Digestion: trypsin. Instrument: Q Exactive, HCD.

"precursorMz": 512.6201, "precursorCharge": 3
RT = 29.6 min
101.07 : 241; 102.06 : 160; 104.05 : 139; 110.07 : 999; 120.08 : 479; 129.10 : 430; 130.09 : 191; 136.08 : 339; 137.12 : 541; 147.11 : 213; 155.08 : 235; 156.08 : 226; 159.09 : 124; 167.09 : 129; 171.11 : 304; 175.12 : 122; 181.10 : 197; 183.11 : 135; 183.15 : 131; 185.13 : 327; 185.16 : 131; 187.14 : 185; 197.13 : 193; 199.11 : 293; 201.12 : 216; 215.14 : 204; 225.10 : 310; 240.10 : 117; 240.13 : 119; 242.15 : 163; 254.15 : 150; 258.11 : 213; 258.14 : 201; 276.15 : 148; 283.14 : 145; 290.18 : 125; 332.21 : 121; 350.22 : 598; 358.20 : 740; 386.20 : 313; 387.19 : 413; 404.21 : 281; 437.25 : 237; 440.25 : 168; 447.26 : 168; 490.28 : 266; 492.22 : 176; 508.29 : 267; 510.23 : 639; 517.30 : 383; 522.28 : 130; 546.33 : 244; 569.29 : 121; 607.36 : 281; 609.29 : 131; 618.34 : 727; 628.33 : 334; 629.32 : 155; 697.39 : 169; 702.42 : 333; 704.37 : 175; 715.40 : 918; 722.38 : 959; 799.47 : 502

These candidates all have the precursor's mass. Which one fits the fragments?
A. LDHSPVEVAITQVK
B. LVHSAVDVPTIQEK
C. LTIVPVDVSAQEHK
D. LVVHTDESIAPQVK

LVHSAVDVPTIQEK, listed as B.

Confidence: firm
Assignments: 147.11: y1 +K, 276.15: y2 +E, 404.21: y3 +Q, 517.30: y4 +I, 618.34: y5 +T, 715.40: y6 +P, 358.20: y6(2+), 350.22: b3 +LVH, 437.25: b4 +S, 508.29: b5 +A, 607.36: b6 +V, 722.38: b7 +D, 129.10: y1-18, 130.09: y1-17, 258.14: y2-18, 386.20: y3-18, 387.19: y3-17, 697.39: y6-18, 332.21: b3-18, 490.28: b5-18, 704.37: b7-18, 185.16: a2, 171.11: internal AV, 181.10: internal PT-18, 187.14: internal TI-28, 197.13: internal VP, 199.11: internal PT, 215.14: internal TI, 225.10: internal HS, 240.10: internal QE-18, 242.15: internal IQ, 258.11: internal QE, 440.25: internal PTIQ, 569.29: internal PTIQE, 101.07: immonium Q, 102.06: immonium E, 110.07: immonium H